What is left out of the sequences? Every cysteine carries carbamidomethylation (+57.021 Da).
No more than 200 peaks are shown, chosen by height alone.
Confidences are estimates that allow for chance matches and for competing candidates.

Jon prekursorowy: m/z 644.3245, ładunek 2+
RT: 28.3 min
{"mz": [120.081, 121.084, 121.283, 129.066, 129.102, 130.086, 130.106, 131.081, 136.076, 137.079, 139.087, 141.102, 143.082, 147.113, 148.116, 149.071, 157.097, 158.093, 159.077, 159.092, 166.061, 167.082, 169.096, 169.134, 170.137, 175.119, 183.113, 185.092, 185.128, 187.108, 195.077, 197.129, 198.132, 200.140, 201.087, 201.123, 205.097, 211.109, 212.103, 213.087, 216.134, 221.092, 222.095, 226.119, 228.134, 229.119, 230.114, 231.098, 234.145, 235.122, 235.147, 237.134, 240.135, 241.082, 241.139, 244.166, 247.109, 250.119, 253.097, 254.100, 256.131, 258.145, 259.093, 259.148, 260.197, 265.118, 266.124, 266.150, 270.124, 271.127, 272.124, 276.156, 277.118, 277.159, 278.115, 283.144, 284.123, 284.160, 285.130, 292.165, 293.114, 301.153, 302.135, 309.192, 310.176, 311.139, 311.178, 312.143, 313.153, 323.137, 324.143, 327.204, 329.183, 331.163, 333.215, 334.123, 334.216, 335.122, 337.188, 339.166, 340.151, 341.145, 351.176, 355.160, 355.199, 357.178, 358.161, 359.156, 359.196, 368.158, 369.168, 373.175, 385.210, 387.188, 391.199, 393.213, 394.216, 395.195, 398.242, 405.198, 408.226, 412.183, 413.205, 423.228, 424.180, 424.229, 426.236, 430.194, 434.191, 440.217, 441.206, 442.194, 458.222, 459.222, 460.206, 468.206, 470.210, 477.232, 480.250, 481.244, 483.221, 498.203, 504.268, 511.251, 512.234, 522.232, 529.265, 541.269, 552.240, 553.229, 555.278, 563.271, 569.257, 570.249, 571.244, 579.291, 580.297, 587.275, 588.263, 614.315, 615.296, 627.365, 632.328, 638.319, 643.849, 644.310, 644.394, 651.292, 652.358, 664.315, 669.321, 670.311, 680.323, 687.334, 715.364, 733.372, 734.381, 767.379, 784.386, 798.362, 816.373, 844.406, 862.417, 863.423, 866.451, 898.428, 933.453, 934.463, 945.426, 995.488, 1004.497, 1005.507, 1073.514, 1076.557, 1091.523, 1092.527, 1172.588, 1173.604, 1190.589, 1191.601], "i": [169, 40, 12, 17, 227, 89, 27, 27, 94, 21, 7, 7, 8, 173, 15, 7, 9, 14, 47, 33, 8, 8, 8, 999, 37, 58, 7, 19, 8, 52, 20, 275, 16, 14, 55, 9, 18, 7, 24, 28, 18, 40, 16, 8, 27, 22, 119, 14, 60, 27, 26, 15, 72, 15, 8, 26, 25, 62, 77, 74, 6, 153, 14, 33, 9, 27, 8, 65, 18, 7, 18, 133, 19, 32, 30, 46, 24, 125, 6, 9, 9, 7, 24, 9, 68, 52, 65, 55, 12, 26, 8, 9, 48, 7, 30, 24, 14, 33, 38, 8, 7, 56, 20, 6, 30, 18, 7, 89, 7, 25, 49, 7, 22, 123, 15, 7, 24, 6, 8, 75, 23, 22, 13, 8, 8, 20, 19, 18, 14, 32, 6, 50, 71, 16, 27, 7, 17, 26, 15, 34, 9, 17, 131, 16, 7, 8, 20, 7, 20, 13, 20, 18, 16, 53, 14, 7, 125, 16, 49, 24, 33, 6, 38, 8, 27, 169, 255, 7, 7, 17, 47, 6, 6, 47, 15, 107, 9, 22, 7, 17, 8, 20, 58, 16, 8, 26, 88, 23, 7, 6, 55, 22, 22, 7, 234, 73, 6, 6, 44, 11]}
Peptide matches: {"PVSAAETQVEEK": 0.99}
Modifications: none | Precursor error: -0.7 ppm | Backbone bonds with an ion: 11 of 11 | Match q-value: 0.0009 | Source protein: Lipoprotein, putative (TDE_2350, Q73K72) | Location: 28-39 | Taxon: Treponema denticola | Measured neutral mass: 1286.634 Da | Order not shown by the fragments: none
Ion assignments:
129.102  y1-H2O
130.086  y1-NH3
130.106  y1-H2O isotope
131.081  int(SA-CO)
143.082  int(AA)
147.113  y1
148.116  y1 isotope
159.077  int(SA)
169.096  int(VS-H2O)
169.134  a2
170.137  a2 isotope
187.108  int(VS)
197.129  b2
198.132  b2 isotope
200.140  int(QV-CO)
201.087  int(AE)
201.123  int(VE-CO)
211.109  int(VE-H2O)
212.103  int(TQ-H2O)
213.087  int(ET-H2O)
228.134  int(QV)
229.119  int(VE)
230.114  int(TQ)
231.098  int(ET)
241.082  int(EE-H2O)
258.145  y2-H2O
259.093  int(EE)
259.148  y2-H2O isotope
266.150  b3-H2O
272.124  int(AAE)
276.156  y2
277.159  y2 isotope
284.123  int(AET-H2O)
284.160  b3
302.135  int(AET)
327.204  a4
329.183  int(TQV)
337.188  b4-H2O
339.166  int(QVE-H2O)
340.151  int(VEE-H2O)
341.145  int(ETQ-H2O)
355.199  b4
357.178  int(QVE)
358.161  int(VEE)
359.156  int(ETQ)
373.175  int(AAET)
387.188  y3-H2O
398.242  a5
405.198  y3
408.226  b5-H2O
426.236  b5
430.194  int(AETQ)
458.222  y8-H2O(2+)
504.268  y4
555.278  b6
614.315  y5-H2O
615.296  y5-NH3
632.328  y5
638.319  b7-H2O
715.364  y6-H2O
733.372  y6
734.381  y6 isotope
784.386  b8
844.406  y7-H2O
862.417  y7
863.423  y7 isotope
933.453  y8
934.463  y8 isotope
1004.497  y9
1005.507  y9 isotope
1073.514  y10-H2O
1091.523  y10
1092.527  y10 isotope
1172.588  y11-H2O
1190.589  y11
1191.601  y11 isotope

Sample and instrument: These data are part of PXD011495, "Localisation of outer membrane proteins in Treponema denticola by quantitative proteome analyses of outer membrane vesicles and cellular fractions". The material is from Treponema denticola ATCC 35405. The sample: strain: ATCC 35405. Protease used: trypsin. Fragment spectra were generated by HCD and measured on Q Exactive.